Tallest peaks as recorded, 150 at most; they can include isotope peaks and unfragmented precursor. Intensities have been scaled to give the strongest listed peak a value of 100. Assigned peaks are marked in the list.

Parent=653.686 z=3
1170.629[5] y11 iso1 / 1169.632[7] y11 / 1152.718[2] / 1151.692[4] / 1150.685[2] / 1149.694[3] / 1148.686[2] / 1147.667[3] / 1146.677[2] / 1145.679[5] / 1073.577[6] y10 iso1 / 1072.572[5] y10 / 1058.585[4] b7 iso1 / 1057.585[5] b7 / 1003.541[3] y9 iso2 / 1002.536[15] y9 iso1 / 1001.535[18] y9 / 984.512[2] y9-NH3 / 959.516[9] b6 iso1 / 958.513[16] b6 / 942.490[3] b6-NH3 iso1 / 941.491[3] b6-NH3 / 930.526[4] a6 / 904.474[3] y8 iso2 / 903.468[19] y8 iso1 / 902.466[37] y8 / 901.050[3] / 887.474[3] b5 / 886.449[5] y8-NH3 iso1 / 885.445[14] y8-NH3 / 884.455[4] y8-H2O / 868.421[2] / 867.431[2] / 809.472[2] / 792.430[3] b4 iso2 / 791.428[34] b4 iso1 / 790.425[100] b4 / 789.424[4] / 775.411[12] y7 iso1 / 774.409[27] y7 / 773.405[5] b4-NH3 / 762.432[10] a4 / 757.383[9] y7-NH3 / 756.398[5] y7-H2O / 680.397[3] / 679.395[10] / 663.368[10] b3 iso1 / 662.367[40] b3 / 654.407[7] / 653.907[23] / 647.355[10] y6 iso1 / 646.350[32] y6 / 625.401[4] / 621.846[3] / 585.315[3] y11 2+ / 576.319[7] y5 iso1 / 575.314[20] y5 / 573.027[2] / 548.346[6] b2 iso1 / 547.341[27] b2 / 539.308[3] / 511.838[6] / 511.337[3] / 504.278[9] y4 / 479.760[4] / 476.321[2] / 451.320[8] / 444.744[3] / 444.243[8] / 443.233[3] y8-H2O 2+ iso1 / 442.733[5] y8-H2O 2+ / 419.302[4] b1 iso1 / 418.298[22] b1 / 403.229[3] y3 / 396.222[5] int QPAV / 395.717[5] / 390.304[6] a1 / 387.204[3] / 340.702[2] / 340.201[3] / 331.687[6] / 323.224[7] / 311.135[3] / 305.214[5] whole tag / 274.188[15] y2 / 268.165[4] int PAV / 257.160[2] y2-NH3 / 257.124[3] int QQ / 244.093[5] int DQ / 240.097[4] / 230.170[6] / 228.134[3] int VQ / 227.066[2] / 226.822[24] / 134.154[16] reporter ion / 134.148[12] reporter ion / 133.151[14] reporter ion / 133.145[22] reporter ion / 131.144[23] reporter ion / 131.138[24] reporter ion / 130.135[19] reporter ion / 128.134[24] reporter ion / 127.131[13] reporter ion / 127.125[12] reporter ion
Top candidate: (tmtpro)-LEDQPAVQQAATEVR
ID confidence: secure
Monoisotopic mass: 1958.0394 Da
Intensity explained: 81%
Bonds covered: 13 of 14
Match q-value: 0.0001
Residues the ladder does not order: V14-R15

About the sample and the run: The peptides come from proteins digested with trypsin. For these measurements the instrument was Orbitrap Fusion Lumos.